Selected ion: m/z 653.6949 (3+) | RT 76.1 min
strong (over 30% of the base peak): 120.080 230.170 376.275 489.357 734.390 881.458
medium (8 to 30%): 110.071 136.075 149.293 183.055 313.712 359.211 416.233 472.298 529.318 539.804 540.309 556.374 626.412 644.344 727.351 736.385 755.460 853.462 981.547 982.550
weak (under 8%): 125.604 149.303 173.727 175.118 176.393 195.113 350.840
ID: [TMT6plex]-EIFDFPPEEHLK[TMT6plex]
Confidence: 99%
Modifications: a TMT 6/10/11-plex tag on the N-terminus and a TMT 6/10/11-plex tag on K12
Bonds covered: 9 of 11
From protein: Nesprin-2 (Syne2, Q6ZWQ0)
Location: 3907-3918
Organism: Mus musculus
Precursor neutral mass: 1958.063 Da
Fragment ions:
imm. H	110.071
imm. F	120.080
internal-PP	195.113
whole tag	230.170
y(3)^2+	313.712
b(1)	359.211
y(1)	376.275
b(2)	472.298
y(2)	489.357
y(7)^2+	539.804
y(7)^2+ M+1	540.309
y(3)	626.412
b(4)	734.390
y(4)	755.460
a(5)	853.462
b(5)	881.458
y(6)	981.547
y(6) M+1	982.550

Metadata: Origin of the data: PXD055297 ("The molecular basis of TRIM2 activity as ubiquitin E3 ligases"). The study covers Homo sapiens and Mus musculus. Recorded for this sample: method: TMT isobaric labelling, high pH reversed-phase fractionation, nanoLC-MS/MS DDA; fraction: fraction 10. Peptides were generated by digestion with trypsin. Peptide fragmentation: HCD.